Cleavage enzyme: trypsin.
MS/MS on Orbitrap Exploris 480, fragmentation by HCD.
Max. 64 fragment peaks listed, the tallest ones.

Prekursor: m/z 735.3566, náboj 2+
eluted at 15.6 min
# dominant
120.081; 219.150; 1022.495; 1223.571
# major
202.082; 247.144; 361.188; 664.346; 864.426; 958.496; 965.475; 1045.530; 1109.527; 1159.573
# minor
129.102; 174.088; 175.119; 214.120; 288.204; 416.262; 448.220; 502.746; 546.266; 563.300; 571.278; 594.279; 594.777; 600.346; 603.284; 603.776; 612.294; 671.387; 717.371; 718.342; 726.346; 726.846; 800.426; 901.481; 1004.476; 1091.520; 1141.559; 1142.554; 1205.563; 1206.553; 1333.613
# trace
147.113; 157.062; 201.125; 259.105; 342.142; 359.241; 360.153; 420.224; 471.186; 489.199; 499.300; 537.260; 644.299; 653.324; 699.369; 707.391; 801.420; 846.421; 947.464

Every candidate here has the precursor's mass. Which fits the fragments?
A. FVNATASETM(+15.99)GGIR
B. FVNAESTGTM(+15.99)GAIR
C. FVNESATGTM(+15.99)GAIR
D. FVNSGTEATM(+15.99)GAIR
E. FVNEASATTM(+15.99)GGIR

FVNSGTEATM(+15.99)GAIR (D). Matching the b and y ions to the spectrum gives 7 for A, 11 for B, 11 for C, 15 for D and 7 for E.

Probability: 99%
Peak labels:
120.081  imm F
174.088  internal NS-CO
175.119  y1
202.082  internal NS
214.120  internal VN
219.150  a2
247.144  b2
259.105  internal NSG
288.204  y2
359.241  y3
360.153  internal NSGT
361.188  b3
416.262  y4
420.224  a4
448.220  b4
499.300  y5-CH4SO
502.746  y10-H2O 2+
563.300  y5
600.346  y6-CH4SO
603.284  y12-H2O 2+
603.776  y12-NH3 2+
612.294  y12 2+
664.346  y6
671.387  y7-CH4SO
717.371  y7-H2O
726.346  parent-H2O 2+
726.846  parent-NH3 2+
800.426  y8-CH4SO
846.421  y8-H2O
864.426  y8
901.481  y9-CH4SO
947.464  y9-H2O
958.496  y10-CH4SO
965.475  y9
1004.476  y10-H2O
1022.495  y10
1045.530  y11-CH4SO
1091.520  y11-H2O
1109.527  y11
1159.573  y12-CH4SO
1205.563  y12-H2O
1206.553  y12-NH3
1223.571  y12